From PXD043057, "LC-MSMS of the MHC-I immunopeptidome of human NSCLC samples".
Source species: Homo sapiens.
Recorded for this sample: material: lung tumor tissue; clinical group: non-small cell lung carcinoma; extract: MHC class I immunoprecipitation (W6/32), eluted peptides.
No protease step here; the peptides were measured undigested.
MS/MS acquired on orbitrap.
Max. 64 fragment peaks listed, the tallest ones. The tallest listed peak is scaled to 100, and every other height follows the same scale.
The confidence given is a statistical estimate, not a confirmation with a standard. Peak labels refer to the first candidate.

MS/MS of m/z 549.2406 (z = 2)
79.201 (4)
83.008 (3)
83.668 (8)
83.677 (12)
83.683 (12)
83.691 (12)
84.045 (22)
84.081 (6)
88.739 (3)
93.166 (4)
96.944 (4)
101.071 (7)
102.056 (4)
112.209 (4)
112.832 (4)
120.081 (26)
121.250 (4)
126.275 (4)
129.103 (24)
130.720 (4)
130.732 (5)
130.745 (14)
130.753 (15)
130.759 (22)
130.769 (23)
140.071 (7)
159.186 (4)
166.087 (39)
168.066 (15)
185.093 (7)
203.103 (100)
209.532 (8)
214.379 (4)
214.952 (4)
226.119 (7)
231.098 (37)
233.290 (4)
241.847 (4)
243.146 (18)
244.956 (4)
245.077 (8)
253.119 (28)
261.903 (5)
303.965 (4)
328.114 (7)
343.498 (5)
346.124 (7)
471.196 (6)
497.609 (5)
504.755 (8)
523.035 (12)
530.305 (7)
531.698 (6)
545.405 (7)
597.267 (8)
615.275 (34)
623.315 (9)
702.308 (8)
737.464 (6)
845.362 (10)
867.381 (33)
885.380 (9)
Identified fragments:
  84.05 imm(E-H2O)
  84.08 imm(K-NH3)
  101.07 imm(Q)
  102.06 imm(E)
  120.08 imm(F)
  166.09 y1
  203.10 a2
  231.10 b2
  253.12 y2
  328.11 b3-H2O
  346.12 b3
  623.32 y5
  845.36 b7
  867.38 y7
Leading candidate: TEDENKQSF
Confidence: 0.99
Modified residues: none | Error: -0.6 ppm | Share of listed intensity explained: 45% | Bonds covered: 5 of 8 | Source protein: Torsin-1A-interacting protein 2 (TOR1AIP2, Q8NFQ8) | Position in protein: 86-94